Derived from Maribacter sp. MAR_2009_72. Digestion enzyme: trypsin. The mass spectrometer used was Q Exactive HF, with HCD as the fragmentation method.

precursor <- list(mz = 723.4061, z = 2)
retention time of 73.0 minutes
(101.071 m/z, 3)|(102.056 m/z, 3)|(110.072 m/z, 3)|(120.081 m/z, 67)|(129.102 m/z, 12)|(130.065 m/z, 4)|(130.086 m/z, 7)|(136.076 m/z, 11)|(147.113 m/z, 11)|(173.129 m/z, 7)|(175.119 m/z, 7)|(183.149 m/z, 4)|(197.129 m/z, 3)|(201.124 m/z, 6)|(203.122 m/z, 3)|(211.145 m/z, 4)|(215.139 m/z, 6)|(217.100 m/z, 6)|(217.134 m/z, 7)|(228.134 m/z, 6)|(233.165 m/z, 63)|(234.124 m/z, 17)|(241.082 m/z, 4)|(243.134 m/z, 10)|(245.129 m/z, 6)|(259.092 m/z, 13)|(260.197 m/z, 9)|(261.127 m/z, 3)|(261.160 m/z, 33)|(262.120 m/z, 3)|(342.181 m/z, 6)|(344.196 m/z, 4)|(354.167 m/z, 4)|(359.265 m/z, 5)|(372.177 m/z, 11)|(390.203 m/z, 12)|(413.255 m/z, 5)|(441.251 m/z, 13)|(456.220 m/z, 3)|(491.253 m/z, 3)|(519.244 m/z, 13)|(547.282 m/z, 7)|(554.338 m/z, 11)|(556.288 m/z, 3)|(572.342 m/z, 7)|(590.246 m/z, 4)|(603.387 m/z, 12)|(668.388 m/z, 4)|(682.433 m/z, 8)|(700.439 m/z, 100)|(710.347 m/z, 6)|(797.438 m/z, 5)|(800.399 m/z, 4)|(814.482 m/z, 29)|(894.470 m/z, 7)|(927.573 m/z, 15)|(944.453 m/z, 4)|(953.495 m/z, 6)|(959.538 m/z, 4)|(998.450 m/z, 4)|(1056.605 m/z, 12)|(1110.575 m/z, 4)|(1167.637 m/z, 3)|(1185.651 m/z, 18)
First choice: FLEELNPPFVLK 0.99
Molecular formula: C71H108N14O18; Precursor error: +0.7 ppm; Cleavages seen: 9 of 11; Residues whose order the peaks leave open: F1-L2, P8-F9
Identified fragments:
102.056  E immonium
120.081  F immonium
129.102  y1-H2O
130.086  y1-NH3
147.113  y1
215.139  LE-CO internal
217.134  PF-CO internal
228.134  LN internal
233.165  a2
241.082  EE-H2O internal
243.134  LE internal
245.129  PF internal
259.092  EE internal
260.197  y2
261.160  b2
342.181  PPF internal
344.196  PFV internal
354.167  LEE-H2O internal
359.265  y3
372.177  LEE internal
390.203  b3
441.251  PPFV internal
491.253  a4
519.244  b4
554.338  PPFVL internal
603.387  y5
700.439  y6
814.482  y7
927.573  y8
1056.605  y9
1167.637  y10-H2O
1185.651  y10